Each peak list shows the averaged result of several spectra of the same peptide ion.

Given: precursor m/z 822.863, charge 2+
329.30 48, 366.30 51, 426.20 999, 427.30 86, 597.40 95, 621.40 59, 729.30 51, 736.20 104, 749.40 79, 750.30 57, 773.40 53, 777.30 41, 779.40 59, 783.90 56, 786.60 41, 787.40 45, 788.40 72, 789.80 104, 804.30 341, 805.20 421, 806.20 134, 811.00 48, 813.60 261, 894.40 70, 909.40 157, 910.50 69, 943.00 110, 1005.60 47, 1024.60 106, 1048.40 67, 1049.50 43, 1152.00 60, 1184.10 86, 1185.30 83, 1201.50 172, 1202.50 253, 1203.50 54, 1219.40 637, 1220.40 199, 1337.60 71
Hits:
#1 FC(cam)GQQDSPQGNPPGR (confidence 0.99)
Modifications: carbamidomethylation on C2; Bond coverage: 7 of 14; Order taken from the database: G3-Q5, S7-Q9, G10-N11, P13-R15
Ions assigned:
329.30	y3
426.20	y4
597.40	y6
909.40	y9
1024.60	y10
1337.60	y13
749.40	y14^2+
621.40	b5
736.20	b6
1048.40	b9
1219.40	b11
805.20	b7-H2O
1201.50	b11-H2O
1202.50	b11-NH3
813.60	prec-H2O^2+
427.30	y4 iso1
910.50	y9 iso1
1049.50	b9 iso1
1203.50	b11-NH3 iso1
1220.40	b11 iso1

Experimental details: Taxon: Rattus norvegicus. Dissociation method: CID. The fragment scans are low resolution (about ±0.5 m/z).